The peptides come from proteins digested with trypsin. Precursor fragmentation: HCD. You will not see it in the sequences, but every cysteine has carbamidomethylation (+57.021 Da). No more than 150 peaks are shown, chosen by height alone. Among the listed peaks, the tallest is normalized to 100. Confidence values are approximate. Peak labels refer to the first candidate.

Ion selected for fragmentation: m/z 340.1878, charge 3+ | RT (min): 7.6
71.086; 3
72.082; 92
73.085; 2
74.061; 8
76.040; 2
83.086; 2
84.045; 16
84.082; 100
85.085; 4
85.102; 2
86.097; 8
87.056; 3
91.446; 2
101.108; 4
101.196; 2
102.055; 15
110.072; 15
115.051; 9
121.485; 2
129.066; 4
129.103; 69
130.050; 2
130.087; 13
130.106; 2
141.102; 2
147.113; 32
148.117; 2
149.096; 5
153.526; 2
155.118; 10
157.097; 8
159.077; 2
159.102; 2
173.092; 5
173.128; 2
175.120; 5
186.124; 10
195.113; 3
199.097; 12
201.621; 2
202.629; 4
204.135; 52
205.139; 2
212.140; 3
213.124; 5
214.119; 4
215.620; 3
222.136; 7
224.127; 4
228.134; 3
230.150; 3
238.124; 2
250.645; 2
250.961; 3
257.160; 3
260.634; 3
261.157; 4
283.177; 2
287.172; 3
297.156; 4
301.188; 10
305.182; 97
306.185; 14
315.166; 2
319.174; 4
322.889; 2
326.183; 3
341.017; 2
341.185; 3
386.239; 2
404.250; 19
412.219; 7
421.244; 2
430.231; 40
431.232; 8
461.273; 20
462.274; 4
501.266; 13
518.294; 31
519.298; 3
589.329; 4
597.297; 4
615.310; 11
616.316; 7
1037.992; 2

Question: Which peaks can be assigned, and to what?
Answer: 147.113: y1, 74.061: y1^2+, 204.135: y2, 305.182: y3, 404.250: y4, 202.629: y4^2+, 461.273: y5, 518.294: y6, 589.329: y7, 230.150: b2, 301.188: b3, 430.231: b4, 215.620: b4^2+, 501.266: b5, 615.310: b7, 129.103: y1-H2O, 130.087: y1-NH3, 186.124: y2-H2O, 287.172: y3-H2O, 386.239: y4-H2O, 222.136: y5-H2O^2+, 250.645: y6-H2O^2+, 212.140: b2-H2O, 213.124: b2-NH3, 283.177: b3-H2O, 412.219: b4-H2O, 597.297: b7-H2O, 101.108: a1, 87.056: GG-CO internal, 115.051: GG internal, 129.066: AG internal, 157.097: GV internal, 159.077: TG internal, 173.092: TA internal, 214.119: GGV internal, 315.166: GGVT internal, 72.082: V immonium, 84.045: E-H2O immonium, 84.082: K-NH3 immonium, 102.055: E immonium, 73.085: V immonium iso1, 85.085: K-NH3 immonium iso1, 130.106: y1-H2O iso1, 148.117: y1 iso1, 205.139: y2 iso1, 306.185: y3 iso1, 431.232: b4 iso1, 462.274: y5 iso1, 519.298: y6 iso1, 616.316: b7 iso1

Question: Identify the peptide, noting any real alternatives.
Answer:
1. KTAEAGGVTGK (90%)

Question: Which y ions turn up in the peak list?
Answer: y1, y2, y3, y4, y5, y6 and y7.